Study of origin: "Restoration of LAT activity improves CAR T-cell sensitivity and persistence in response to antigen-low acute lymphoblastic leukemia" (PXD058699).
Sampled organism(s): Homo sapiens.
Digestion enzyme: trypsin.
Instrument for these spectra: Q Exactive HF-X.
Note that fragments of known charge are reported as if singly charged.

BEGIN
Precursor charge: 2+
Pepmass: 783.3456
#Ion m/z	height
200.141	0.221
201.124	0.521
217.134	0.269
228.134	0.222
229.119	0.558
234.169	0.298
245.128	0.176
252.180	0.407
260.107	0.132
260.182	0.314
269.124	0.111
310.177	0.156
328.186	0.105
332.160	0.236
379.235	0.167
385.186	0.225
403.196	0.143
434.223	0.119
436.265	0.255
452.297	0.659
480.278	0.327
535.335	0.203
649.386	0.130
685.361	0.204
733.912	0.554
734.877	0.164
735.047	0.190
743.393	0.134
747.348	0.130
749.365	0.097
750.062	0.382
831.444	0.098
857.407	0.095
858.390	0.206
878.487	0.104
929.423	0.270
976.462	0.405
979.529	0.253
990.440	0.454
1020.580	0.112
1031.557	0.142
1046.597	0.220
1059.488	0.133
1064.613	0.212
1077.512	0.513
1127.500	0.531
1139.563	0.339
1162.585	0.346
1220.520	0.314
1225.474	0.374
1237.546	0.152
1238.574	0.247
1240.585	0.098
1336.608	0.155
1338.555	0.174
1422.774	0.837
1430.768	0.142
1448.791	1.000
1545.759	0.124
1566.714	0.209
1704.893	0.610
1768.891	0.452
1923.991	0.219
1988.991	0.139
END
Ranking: {"NIIHGS[Phospho]DSVESAEK": "85%"}
Modifications: phosphorylation on S6
Molecular formula: C61H101N18O28P
Calculated monoisotopic mass: 1564.6770 Da
Backbone bonds with an ion: 4 of 13
Protein: Nucleoside diphosphate kinase A (NME1, P15531)
Measured neutral mass: 1564.677 Da
Order not fixed by the main ion series: N1-I2, H4-D7, S8-E10, S11-K14
Marked peaks:
1127.500,y11-H3PO4
990.440,y10-H3PO4
1225.474,y11
228.134,b2
200.141,a2
1338.555,y12
434.223,y4
1240.585,y12-H3PO4
749.365,y7